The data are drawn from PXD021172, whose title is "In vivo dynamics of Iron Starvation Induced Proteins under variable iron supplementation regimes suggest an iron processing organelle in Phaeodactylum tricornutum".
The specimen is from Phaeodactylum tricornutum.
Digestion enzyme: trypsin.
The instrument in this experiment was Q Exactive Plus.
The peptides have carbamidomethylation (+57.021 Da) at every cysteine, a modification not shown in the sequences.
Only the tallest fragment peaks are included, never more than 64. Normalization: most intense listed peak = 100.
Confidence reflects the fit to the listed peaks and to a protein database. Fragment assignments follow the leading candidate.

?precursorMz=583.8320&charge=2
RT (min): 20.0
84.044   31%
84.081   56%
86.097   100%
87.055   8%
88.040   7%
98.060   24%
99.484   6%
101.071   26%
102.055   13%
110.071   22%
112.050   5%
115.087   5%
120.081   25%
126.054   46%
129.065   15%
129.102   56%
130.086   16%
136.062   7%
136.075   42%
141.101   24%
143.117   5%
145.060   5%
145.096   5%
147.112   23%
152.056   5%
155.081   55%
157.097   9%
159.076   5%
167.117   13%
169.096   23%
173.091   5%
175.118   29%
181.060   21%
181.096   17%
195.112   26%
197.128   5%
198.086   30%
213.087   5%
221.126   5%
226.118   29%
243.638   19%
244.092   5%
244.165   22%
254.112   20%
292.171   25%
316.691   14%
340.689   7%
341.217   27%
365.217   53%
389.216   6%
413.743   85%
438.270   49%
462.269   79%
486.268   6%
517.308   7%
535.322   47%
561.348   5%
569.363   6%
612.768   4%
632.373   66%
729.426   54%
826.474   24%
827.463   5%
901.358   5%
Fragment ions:
ion	m/z
y1+	147.112
y2+	244.165
y3+	341.217
y4+	438.270
y5+	535.322
y6+	632.373
y6++	316.691
y7+	729.426
y7++	365.217
y8+	826.474
y8++	413.743
y9++	462.269
b2+	173.091
y1-H2O+	129.102
y1-NH3+	130.086
b2-H2O+	155.081
b3-H2O+	226.118
a2+	145.096
int. AP-CO	141.101
int. PP-CO	167.117
int. AP	169.096
int. PP	195.112
int. PPPP	389.216
int. PPPPP	486.268
K-NH3 immonium	84.081
Peptide call: ATAPPPPPPPPK
Confidence: very strong, 99%
Modified residues: none
Chemical formula: C56H87N13O14
Calculated monoisotopic mass: 1165.6495 Da
Matched intensity: 58%
Bond coverage: 10 of 11
Protein match: SAP domain-containing protein (PHATRDRAFT_43037, B7FQE7)
Organism: Phaeodactylum tricornutum
Neutral mass: 1165.649 Da
Residues whose order the peaks leave open: A1-T2